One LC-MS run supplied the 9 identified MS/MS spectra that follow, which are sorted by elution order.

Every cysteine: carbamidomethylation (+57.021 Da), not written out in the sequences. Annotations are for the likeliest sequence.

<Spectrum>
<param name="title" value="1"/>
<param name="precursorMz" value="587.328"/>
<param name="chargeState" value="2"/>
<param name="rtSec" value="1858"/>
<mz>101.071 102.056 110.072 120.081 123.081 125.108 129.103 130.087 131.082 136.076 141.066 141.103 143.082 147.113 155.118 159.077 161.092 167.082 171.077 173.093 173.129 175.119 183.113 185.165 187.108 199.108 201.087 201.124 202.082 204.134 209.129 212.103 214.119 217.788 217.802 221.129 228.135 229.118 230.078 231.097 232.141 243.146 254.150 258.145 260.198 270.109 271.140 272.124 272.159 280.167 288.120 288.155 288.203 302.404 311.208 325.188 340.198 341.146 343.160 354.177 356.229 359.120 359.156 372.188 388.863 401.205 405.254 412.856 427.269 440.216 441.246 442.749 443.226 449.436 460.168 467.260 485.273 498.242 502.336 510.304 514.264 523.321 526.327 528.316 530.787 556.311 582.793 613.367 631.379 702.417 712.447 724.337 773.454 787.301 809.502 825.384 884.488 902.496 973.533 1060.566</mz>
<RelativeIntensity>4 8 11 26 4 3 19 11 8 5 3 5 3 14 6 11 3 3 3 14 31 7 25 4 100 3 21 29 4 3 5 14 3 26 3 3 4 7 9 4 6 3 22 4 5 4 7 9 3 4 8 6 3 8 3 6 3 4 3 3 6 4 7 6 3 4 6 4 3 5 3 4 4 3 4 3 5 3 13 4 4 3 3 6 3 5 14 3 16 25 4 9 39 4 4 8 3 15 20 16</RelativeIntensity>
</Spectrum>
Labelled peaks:
- 102.06: imm E
- 129.10: y1-H2O
- 130.09: y1-NH3
- 147.11: y1
- 173.13: a2
- 183.11: b2-H2O
- 201.12: b2
- 254.15: b3-H2O
- 260.20: y2
- 270.11: internal SAE-H2O
- 272.12: internal AEA
- 272.16: b3
- 288.12: internal SAE
- 343.16: internal AEAA
- 359.16: internal SAEA
- 401.21: b4
- 442.75: y7-H2O++
- 443.23: internal AEK(+114.04)
- 467.26: internal EK(+114.04)L-H2O
- 485.27: internal EK(+114.04)L
- 502.34: y3
- 514.26: internal AAEK(+114.04)
- 530.79: y9++
- 556.31: internal AEK(+114.04)L
- 613.37: y4-H2O
- 631.38: y4
- 702.42: y5
- 773.45: y6
- 884.49: y7-H2O
- 902.50: y7
- 973.53: y8
- 1060.57: y9
Peptide call: LSAEAAEK(+114.04)LK - 0.99
Species: Homo sapiens

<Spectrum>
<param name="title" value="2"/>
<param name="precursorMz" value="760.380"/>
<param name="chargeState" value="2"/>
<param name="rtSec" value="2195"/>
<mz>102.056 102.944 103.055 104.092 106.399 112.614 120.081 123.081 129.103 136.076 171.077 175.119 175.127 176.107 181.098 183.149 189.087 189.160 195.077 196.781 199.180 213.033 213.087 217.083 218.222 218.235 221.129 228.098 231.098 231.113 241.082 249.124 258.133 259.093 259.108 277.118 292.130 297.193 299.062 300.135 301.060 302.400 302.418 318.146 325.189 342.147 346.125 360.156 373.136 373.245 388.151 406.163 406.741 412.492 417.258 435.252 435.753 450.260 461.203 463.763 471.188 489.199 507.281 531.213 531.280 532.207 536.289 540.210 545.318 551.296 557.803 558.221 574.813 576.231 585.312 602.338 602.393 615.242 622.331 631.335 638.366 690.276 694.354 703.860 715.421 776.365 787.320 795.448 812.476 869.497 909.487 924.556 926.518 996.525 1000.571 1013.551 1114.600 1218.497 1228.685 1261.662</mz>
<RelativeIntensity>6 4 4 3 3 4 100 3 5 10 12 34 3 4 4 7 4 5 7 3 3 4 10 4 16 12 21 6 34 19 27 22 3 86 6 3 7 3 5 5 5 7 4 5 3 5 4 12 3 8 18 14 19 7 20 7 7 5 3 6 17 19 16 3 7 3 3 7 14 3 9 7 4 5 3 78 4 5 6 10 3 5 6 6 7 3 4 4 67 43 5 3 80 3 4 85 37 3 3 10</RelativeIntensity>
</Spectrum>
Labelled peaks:
- 102.06: a1
- 120.08: imm F
- 171.08: internal TS-H2O
- 175.12: y1
- 189.09: internal TS
- 221.13: internal FT-CO
- 231.10: a2
- 231.11: internal FT-H2O
- 241.08: b2-H2O
- 249.12: internal FT
- 259.09: b2
- 259.11: internal EF-H2O
- 277.12: internal EF
- 325.19: internal GGPL
- 388.15: b3-H2O
- 406.16: b3
- 406.74: y6++
- 417.26: y2
- 435.25: y7++
- 435.75: y7++ isotope
- 463.76: y8++
- 489.20: b4-H2O
- 507.28: y9++
- 545.32: y3
- 557.80: y10++
- 576.23: b5-H2O
- 585.31: y4-NH3
- 602.34: y4
- 622.33: y11-H2O++
- 631.34: y11++
- 638.37: internal PLGQK(+114.04)
- 690.28: b7-H2O
- 715.42: y5
- 787.32: b8-H2O
- 795.45: y6-NH3
- 812.48: y6
- 869.50: y7
- 909.49: y8-NH3
- 926.52: y8
- 996.53: y9-NH3
- 1013.55: y9
- 1114.60: y10
- 1261.66: y11
Peptide call: EEFTSGGPLGQK(+114.04)R - 0.99
Species: Homo sapiens

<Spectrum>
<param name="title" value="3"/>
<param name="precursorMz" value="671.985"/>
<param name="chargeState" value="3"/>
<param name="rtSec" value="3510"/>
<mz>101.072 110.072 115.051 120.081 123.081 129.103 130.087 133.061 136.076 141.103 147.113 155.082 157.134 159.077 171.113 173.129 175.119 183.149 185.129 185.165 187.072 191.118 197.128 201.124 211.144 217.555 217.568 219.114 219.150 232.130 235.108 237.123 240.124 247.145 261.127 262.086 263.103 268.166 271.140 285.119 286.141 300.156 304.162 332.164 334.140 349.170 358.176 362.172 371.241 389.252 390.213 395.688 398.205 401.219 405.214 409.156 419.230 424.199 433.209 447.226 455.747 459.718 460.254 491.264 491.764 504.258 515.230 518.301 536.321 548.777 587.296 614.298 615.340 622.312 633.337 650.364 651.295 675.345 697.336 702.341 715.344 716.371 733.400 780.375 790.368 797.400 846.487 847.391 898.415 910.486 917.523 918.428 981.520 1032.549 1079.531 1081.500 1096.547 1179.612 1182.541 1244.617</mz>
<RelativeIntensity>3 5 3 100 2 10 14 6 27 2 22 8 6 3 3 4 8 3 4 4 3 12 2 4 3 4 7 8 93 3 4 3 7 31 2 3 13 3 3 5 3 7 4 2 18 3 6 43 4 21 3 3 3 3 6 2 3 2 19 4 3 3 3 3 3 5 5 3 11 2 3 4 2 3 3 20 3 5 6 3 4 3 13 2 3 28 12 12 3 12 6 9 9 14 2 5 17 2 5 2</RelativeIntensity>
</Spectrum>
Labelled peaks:
- 120.08: imm F
- 136.08: imm Y
- 175.12: y1
- 191.12: a2
- 219.11: b2
- 268.17: internal PGL
- 304.16: y2
- 395.69: y5++
- 424.20: y6++
- 433.21: y3
- 459.72: y7++
- 515.23: internal PGLSC
- 614.30: internal PGLSCV
- 675.35: y4
- 790.37: y5
- 847.39: y6
- 898.42: y15++
- 918.43: y7
- 1081.50: y8
- 1182.54: y9
Peptide call: FAPGLSCVTYAGDK(+114.04)EER - 0.99
Species: Homo sapiens

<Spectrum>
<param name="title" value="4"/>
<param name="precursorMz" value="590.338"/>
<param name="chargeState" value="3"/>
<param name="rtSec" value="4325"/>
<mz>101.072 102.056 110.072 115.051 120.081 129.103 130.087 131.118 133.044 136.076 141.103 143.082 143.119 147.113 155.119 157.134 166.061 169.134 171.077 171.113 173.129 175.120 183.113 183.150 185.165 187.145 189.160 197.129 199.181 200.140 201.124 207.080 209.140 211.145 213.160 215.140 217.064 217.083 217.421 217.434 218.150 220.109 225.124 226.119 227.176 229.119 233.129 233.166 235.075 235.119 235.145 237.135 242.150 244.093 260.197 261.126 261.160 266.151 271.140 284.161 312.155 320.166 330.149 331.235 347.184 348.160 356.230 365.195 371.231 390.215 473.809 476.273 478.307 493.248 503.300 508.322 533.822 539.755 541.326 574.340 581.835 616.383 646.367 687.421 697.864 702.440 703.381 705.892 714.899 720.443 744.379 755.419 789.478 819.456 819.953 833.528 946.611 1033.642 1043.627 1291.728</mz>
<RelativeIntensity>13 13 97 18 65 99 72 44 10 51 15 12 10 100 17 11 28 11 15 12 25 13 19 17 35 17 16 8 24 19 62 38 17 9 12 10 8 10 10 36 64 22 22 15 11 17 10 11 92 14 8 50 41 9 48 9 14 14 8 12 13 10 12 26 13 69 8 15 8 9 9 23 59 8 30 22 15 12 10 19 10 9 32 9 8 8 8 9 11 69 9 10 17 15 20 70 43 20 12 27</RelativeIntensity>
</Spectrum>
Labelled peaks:
- 101.07: imm Q
- 102.06: imm E
- 110.07: imm H
- 129.10: y1-H2O
- 130.09: y1-NH3
- 136.08: imm Y
- 147.11: y1
- 225.12: b2-NH3
- 242.15: b2
- 260.20: y2
- 365.20: internal QVH
- 371.23: y3-H2O
- 476.27: y4
- 646.37: y10++
- 702.44: y6
- 703.38: internal PYK(+114.04)SI
- 705.89: y11-H2O++
- 714.90: y11++
- 789.48: y7
- 819.46: y13-H2O++
- 819.95: y13-NH3++
- 1291.73: y10
Peptide call: IQVHPYK(+114.04)SILSELK - 0.99
Species: Homo sapiens

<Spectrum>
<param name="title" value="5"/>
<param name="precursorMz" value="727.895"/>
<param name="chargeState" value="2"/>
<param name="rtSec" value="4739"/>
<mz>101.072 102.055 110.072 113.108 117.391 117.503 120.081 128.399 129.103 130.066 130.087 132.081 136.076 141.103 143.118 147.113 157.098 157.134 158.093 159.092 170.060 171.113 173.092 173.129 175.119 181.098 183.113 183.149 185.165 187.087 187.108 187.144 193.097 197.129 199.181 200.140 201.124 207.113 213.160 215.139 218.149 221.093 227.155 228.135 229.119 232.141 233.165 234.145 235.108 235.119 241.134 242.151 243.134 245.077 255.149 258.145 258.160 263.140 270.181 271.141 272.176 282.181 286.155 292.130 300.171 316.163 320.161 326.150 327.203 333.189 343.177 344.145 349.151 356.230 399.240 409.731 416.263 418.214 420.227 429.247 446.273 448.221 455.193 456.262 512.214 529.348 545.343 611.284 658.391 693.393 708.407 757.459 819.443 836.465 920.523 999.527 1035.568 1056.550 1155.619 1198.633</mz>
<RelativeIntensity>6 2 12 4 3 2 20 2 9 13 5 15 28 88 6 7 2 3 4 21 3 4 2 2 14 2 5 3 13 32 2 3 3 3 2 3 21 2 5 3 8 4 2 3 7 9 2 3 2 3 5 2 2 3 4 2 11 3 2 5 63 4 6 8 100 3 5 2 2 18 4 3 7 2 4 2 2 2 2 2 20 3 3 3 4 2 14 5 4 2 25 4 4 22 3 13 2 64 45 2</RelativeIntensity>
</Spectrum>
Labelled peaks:
- 101.07: imm Q
- 129.10: internal VG-CO
- 136.08: imm Y
- 157.10: internal VG
- 158.09: y1-NH3
- 159.09: imm W
- 175.12: y1
- 185.17: internal VI-CO
- 187.14: internal IT-CO
- 193.10: internal GY-CO
- 197.13: internal IT-H2O
- 213.16: internal VI
- 215.14: internal IT
- 221.09: internal GY
- 232.14: y2
- 258.16: internal WV-CO
- 263.14: internal YV
- 272.18: a2
- 286.16: internal WV
- 292.13: internal YQ
- 300.17: b2
- 316.16: y3-NH3
- 320.16: internal VGY
- 333.19: y3
- 343.18: internal WVG
- 349.15: internal GYQ
- 399.24: b3
- 409.73: y7-H2O++
- 429.25: y4-NH3
- 446.27: y4
- 448.22: internal VGYQ
- 455.19: internal YQY
- 456.26: b4
- 512.21: internal GYQY
- 545.34: y5
- 708.41: y6
- 819.44: y7-NH3
- 836.47: y7
- 999.53: y8
- 1056.55: y9
- 1155.62: y10
Peptide call: LWVGYQYVITGR - 0.99
Species: Homo sapiens

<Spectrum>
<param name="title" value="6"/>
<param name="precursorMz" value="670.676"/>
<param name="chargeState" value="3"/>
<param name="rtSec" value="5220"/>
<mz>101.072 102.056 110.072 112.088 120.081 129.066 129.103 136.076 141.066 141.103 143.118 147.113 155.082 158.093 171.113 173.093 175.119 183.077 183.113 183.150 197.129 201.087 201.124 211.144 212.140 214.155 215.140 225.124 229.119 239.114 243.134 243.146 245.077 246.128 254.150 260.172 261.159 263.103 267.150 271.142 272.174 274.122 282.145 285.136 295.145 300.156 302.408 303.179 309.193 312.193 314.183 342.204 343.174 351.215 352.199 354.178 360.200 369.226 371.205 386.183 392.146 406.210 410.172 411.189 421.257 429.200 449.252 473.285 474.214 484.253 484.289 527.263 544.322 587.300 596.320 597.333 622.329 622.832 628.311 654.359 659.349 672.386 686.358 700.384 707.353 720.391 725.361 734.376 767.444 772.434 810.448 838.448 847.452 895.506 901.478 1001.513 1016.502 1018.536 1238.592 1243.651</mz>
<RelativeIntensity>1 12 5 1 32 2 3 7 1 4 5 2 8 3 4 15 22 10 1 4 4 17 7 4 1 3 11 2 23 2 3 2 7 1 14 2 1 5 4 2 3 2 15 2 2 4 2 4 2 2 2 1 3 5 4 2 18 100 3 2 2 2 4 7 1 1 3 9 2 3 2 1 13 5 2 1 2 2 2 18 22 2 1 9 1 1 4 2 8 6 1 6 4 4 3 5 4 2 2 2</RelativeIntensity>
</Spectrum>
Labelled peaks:
- 102.06: imm E
- 112.09: imm R-NH3
- 120.08: imm F
- 158.09: y1-NH3
- 175.12: y1
- 300.16: internal IDA
- 303.18: y3
- 314.18: b2
- 343.17: y4-NH3
- 360.20: y4
- 392.15: internal FDE
- 410.17: internal FFD
- 429.20: internal EIDA
- 473.29: y5
- 474.21: b3
- 544.32: y6
- 587.30: b4
- 659.35: y7
- 672.39: a5
- 700.38: b5
- 772.43: y8
- 847.45: b6
- 901.48: y9
- 1016.50: y10
- 1238.59: b9
Peptide call: K(+114.04)ACLIFFDEIDAIGGAR - 0.99
Species: Homo sapiens

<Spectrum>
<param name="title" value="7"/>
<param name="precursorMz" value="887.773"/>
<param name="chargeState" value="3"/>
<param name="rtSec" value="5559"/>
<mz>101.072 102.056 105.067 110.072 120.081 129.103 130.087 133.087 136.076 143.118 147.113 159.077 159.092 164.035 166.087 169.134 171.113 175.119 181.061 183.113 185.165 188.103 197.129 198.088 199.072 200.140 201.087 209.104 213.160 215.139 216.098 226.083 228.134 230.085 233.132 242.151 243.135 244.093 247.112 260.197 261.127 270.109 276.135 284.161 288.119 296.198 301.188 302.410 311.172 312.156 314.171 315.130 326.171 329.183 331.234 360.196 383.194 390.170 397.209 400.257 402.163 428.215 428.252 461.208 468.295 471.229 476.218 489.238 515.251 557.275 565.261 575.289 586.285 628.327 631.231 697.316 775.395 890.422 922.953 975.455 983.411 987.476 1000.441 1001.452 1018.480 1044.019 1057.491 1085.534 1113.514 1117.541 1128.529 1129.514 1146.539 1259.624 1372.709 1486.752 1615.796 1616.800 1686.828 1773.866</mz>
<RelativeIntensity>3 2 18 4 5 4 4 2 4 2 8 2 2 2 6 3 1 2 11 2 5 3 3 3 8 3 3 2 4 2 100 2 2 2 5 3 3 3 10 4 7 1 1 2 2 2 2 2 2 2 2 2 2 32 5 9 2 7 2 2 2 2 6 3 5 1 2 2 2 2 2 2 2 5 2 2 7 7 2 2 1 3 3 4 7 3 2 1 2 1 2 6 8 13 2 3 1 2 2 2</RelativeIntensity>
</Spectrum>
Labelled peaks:
- 101.07: imm Q
- 102.06: imm E
- 110.07: imm H
- 120.08: imm F
- 129.10: y1-H2O
- 130.09: y1-NH3
- 147.11: y1
- 159.08: internal AS
- 185.17: internal IV-CO
- 188.10: a2
- 198.09: b2-H2O
- 199.07: b2-NH3
- 200.14: internal NI-CO
- 201.09: internal EA
- 209.10: internal HA
- 213.16: internal IV
- 215.14: internal LE-CO
- 216.10: b2
- 226.08: internal EN-H2O
- 228.13: internal NI
- 233.13: internal M(+15.99)L-CO
- 242.15: internal QI
- 243.14: internal LE
- 244.09: internal EN
- 247.11: internal VM(+15.99)
- 260.20: y2
- 261.13: internal M(+15.99)L
- 270.11: internal EAS-H2O
- 288.12: internal EAS
- 301.19: a3
- 311.17: b3-H2O
- 312.16: b3-NH3
- 314.17: internal LEA
- 315.13: internal AEN
- 329.18: b3
- 331.23: y3
- 360.20: internal IVM(+15.99)
- 390.17: internal M(+15.99)LE
- 400.26: a4
- 402.16: internal SAEN
- 428.22: internal AENI
- 428.25: b4
- 461.21: internal M(+15.99)LEA
- 468.30: y4
- 489.24: internal VM(+15.99)LE
- 557.28: b5-H2O
- 565.26: y9-NH3++
- 575.29: b5
- 628.33: y5
- 775.40: y6
- 890.42: y7
- 922.95: y16++
- 987.48: y17++
- 1001.45: y8-NH3
- 1018.48: y8
- 1044.02: y18++
- 1085.53: y19-CH4SO++
- 1117.54: y19++
- 1128.53: y9-H2O
- 1129.51: y9-NH3
- 1146.54: y9
- 1259.62: y10
- 1372.71: y11
- 1486.75: y12
- 1615.80: y13
- 1616.80: y13 isotope
- 1686.83: y14
- 1773.87: y15
Peptide call: SQIVM(+15.99)LEASAENILQQDFCHAIK - 0.99
Species: Homo sapiens

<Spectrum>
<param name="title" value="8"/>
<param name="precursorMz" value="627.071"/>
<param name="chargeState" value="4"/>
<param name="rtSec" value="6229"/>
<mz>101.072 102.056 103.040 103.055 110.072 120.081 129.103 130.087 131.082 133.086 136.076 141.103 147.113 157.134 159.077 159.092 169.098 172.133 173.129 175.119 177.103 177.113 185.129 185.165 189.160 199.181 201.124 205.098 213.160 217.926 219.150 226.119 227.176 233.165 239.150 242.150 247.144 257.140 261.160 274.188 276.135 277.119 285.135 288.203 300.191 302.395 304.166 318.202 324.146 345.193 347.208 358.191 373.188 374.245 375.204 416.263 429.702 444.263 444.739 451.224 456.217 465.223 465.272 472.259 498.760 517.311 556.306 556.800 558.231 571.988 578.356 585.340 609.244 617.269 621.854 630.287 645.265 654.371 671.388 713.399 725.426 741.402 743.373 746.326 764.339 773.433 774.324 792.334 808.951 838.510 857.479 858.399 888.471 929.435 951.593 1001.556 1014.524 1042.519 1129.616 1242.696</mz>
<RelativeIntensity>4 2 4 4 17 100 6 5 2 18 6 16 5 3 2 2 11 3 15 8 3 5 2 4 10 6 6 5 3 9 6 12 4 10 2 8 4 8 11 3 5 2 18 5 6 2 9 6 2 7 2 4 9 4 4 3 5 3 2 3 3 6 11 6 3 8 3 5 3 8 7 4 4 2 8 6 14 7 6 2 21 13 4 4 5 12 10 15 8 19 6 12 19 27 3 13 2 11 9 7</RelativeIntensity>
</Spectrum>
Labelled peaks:
- 101.07: imm Q
- 110.07: imm H
- 120.08: imm F
- 141.10: internal PA-CO
- 169.10: internal PA
- 175.12: y1
- 177.10: internal GF-CO
- 185.17: internal VL-CO
- 205.10: internal GF
- 213.16: internal VL
- 219.15: internal FV-CO
- 226.12: internal PAG
- 233.17: internal LF-CO
- 242.15: internal LQ
- 247.14: internal FV
- 257.14: a2
- 261.16: internal LF
- 276.14: internal AGF
- 285.14: b2
- 288.20: y2
- 304.17: internal GFV
- 358.19: a3
- 373.19: internal FPAG
- 375.20: internal AGFV
- 416.26: y3
- 444.74: y7++
- 472.26: internal PAGFV
- 517.31: y4
- 556.31: y9-H2O++
- 556.80: y9-NH3++
- 558.23: b5
- 571.99: y15+++
- 585.34: internal PAGFVL
- 617.27: a6
- 621.85: y10++
- 645.27: b6
- 654.37: y5
- 671.39: y11++
- 741.40: y6
- 764.34: a7
- 773.43: y13++
- 774.32: b7-H2O
- 792.33: b7
- 808.95: y14++
- 857.48: y15++
- 888.47: y7
- 1001.56: y8
- 1129.62: y9
- 1242.70: y10
Peptide call: HFTDGSFPAGFVLQLFSHTQLR - 0.99
Species: Homo sapiens

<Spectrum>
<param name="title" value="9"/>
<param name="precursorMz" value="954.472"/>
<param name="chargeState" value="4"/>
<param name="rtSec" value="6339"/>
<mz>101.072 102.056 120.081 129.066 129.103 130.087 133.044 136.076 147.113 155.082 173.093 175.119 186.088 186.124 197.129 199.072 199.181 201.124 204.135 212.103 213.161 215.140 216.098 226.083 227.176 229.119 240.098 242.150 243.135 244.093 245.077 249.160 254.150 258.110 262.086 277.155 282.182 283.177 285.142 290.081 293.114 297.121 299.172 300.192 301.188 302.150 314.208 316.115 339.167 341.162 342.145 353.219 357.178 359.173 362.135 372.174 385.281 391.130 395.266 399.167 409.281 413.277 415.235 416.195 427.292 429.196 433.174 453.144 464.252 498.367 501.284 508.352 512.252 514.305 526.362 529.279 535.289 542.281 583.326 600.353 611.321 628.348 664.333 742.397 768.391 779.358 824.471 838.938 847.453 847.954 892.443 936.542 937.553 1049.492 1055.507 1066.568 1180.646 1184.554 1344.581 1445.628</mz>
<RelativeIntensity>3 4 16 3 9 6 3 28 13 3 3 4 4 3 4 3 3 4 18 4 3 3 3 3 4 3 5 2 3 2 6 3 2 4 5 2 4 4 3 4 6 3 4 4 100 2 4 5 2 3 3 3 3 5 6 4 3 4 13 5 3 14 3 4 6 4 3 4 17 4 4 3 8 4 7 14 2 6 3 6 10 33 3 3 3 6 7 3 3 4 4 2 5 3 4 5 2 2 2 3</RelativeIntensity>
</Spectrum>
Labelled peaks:
- 101.07: imm Q
- 102.06: imm E
- 120.08: imm F
- 129.10: y1-H2O
- 130.09: y1-NH3
- 133.04: imm C(cam)
- 136.08: imm Y
- 147.11: y1
- 155.08: internal PG
- 186.09: internal QG
- 186.12: y2-H2O
- 197.13: internal VP
- 199.18: internal LI-CO
- 201.12: internal LD-CO
- 204.14: y2
- 212.10: b2
- 213.16: internal LV
- 215.14: internal IT
- 216.10: internal SQ
- 226.08: internal EN-H2O
- 227.18: internal LI
- 229.12: internal LD
- 242.15: internal QL
- 243.14: internal LE
- 244.09: internal EN
- 245.08: internal DE
- 249.16: internal IY-CO
- 262.09: internal TC
- 277.16: internal IY
- 283.18: y3-H2O
- 290.08: internal CE
- 293.11: internal YE
- 299.17: internal GQL
- 301.19: y3
- 302.15: internal PFG
- 316.12: internal DEA
- 339.17: internal LEN-H2O
- 341.16: b3-H2O
- 342.15: b3-NH3
- 357.18: internal LEN
- 359.17: b3
- 391.13: internal TCE
- 399.17: b4-NH3
- 409.28: internal LVPV
- 415.24: internal PFGL
- 416.20: b4
- 429.20: internal LDEA
- 453.14: internal CEY
- 464.25: y4
- 501.28: a5
- 512.25: b5-NH3
- 514.31: internal PFGLV
- 529.28: b5
- 535.29: y5
- 600.35: a6
- 611.32: b6-NH3
- 628.35: b6
- 664.33: y6
- 779.36: y7
- 824.47: b8
- 892.44: y8
- 937.55: b9
- 1055.51: y9
- 1180.65: b11
- 1184.55: y10
- 1344.58: y11
- 1445.63: y12
Peptide call: NPFGLVPVLENSQGQLIYESAITCEYLDEAYPGK - 0.99
Species: Homo sapiens

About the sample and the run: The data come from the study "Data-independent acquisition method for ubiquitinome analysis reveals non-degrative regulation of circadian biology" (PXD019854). organism=Homo sapiens. The protein sample was treated with trypsin for digestion. Fragmentation: HCD; instrument: Q Exactive.